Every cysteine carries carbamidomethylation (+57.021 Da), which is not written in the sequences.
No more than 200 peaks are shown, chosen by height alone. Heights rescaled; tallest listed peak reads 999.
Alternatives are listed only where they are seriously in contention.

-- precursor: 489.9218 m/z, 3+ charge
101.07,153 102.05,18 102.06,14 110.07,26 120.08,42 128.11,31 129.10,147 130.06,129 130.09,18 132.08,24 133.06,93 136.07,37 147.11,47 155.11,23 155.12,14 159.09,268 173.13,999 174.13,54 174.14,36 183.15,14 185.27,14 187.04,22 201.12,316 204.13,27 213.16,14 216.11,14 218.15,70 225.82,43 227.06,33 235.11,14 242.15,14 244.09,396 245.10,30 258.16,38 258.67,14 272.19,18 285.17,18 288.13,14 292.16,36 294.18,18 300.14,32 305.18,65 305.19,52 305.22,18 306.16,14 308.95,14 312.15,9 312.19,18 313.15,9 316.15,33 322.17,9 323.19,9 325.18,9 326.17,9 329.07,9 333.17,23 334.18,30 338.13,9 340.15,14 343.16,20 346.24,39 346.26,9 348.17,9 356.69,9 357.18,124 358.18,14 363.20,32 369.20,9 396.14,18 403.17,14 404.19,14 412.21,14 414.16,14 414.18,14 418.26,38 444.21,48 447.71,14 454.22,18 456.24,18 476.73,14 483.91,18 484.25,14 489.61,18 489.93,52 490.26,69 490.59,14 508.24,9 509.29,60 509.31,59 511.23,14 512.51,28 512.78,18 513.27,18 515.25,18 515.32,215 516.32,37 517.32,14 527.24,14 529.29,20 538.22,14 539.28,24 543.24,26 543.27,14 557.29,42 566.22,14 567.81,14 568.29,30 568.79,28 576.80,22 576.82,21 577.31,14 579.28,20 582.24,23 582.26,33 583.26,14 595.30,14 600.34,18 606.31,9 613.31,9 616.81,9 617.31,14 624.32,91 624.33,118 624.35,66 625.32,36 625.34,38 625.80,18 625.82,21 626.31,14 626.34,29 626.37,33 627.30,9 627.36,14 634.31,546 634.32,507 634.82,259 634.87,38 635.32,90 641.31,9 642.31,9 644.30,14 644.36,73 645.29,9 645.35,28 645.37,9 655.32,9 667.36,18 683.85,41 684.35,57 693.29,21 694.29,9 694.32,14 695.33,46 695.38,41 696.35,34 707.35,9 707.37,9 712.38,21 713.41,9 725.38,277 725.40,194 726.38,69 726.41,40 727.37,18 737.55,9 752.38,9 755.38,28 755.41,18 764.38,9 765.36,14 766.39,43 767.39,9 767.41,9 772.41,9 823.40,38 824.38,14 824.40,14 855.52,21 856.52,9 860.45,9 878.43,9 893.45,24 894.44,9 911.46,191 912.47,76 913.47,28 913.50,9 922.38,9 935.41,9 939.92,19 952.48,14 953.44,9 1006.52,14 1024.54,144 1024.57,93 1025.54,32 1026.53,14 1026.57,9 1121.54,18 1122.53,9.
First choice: TVDQLWTDYKAK
Estimated probability: 0.99
Mods: none; Calculated monoisotopic mass: 1466.7405 Da; Bonds covered: 11 of 11; Precursor neutral mass: 1466.744 Da; Residues whose order the peaks leave open: none
Annotation:
- a2, 173.13
- y10++, 634.32
- int(DQ), 244.09
- b2, 201.12
- y6, 725.38
- Imm-W, 159.09
- y10++ isotope, 634.82
- y7, 911.46
- Imm-Q, 101.07
- y1-H2O, 129.10
- y8, 1024.54
- int(DQL), 357.18
- y5, 624.33
- y10++ 2nd isotope, 635.32
- y7 isotope, 912.47
- y2, 218.15
- y6 isotope, 726.38
- y4, 509.31
- y11++ isotope, 684.35
- a2 isotope, 174.13
- b4, 444.21
- y1, 147.11
- b5, 557.29
- y11++, 683.85
- y3, 346.24
- y5 isotope, 625.34
- Imm-Y, 136.07
- int(YK), 292.16
- b3, 316.15
- y8 isotope, 1025.54
- y6++, 363.20
- int(DQ) isotope, 245.10
- y9-NH3++, 568.29
- y9-NH3++ isotope, 568.79
- y7 2nd isotope, 913.47
- y7-H2O, 893.45
- b5-H2O, 539.28
- y9++, 576.80
- int(VDQ), 343.16
- a5, 529.29
- y1-NH3, 130.09
- y7++, 456.24
- parent-H2O+++, 483.91
- y8++, 512.78
- y8++ isotope, 513.27
- b10++, 625.80
- int(QL), 242.15
- int(WT), 288.13
- int(DQL) isotope, 358.18
- y7-NH3++, 447.71
- parent-H2O+++ isotope, 484.25
- int(WTDY), 566.22
- y9-H2O++, 567.81
- y9++ isotope, 577.31
- b10++ isotope, 626.31
- y8-H2O, 1006.52
- y8 2nd isotope, 1026.53
- int(TDYK), 508.24
- y6-H2O, 707.37
- y7-NH3, 894.44

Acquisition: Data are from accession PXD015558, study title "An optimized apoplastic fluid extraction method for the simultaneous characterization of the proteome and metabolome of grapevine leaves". This one is from Vitis vinifera. Sample details: material: leaf apoplastic fluid; extract: apoplastic proteins, methanol/ammonium acetate precipitated, in-gel trypsin digest. Peptides were produced with trypsin as the protease. The spectra were recorded on TripleTOF 6600.